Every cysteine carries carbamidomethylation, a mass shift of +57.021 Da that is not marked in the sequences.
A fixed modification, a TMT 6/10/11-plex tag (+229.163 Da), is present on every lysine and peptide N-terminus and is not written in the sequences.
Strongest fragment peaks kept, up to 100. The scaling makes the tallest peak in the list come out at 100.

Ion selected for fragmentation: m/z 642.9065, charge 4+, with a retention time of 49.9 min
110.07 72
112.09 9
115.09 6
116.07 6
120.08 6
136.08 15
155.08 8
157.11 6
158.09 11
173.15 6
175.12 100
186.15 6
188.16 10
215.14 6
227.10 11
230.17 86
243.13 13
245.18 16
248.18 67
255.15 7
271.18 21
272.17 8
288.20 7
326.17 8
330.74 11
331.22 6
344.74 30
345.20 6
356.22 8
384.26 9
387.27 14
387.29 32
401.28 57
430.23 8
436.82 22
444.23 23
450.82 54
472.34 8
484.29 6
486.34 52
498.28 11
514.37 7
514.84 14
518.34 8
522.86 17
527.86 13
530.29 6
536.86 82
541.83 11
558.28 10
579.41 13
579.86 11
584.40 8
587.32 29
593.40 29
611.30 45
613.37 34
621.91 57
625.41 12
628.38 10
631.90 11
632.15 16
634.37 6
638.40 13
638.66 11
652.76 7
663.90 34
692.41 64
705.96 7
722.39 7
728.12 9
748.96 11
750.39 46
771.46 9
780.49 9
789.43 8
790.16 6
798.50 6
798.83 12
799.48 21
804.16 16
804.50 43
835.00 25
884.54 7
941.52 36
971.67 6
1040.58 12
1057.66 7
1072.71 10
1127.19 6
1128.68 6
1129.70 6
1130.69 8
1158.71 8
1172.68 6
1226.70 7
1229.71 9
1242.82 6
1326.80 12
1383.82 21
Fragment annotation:
mz,ion
112.09,imm R-NH3
155.08,int(GP)
157.11,y1-H2O
158.09,y1-NH3
175.12,y1
215.14,int(TI)
227.10,int(PE)
230.17,intact tag
271.18,y2-NH3
288.20,y2
326.17,int(PEV)
331.22,b1
344.74,b2^2+
387.27,y3
401.28,b3^2+
450.82,b4^2+
486.34,b5^2+
527.86,b6-H2O^2+
536.86,b6^2+
579.86,y8^2+
584.40,b7-H2O^2+
593.40,b7^2+
613.37,y5
621.91,b8^2+
638.40,precursor-H2O^4+
638.66,precursor-NH3^4+
652.76,b13^3+
663.90,y10^2+
692.41,y11^2+
705.96,b10^2+
728.12,b15^3+
748.96,y12^2+
799.48,y13^2+
835.00,y14^2+
884.54,y15^2+
971.67,b5
1057.66,y7
1072.71,b6
1158.71,y8
1242.82,b8
1326.80,y10
1383.82,y11
Top candidate: TKIVATIGPATSKPEVLR
Estimated probability: 0.99
Mass error: -0.5 ppm
Share of listed intensity explained: 54%
Bonds covered: 14 of 17
From protein: Pyruvate kinase (Synpcc7942_0098, Q31S39)
Organism: Synechococcus elongatus
Observed mass: 2567.597 Da
Order not fixed by the main ion series: P9-A10, S12-K13, P14-E15

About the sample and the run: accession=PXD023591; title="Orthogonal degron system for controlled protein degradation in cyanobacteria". Taxon: Synechococcus elongatus PCC 7942 = FACHB-805. The sample: strain: PCC 7942; method: TMT labelling, nanoLC-MS/MS Q Exactive HF-X, HCD DDA; mixed conditions: uninduced, 2 h induced, 4 h induced degron system (3 replicates each). Digestion was done with trypsin.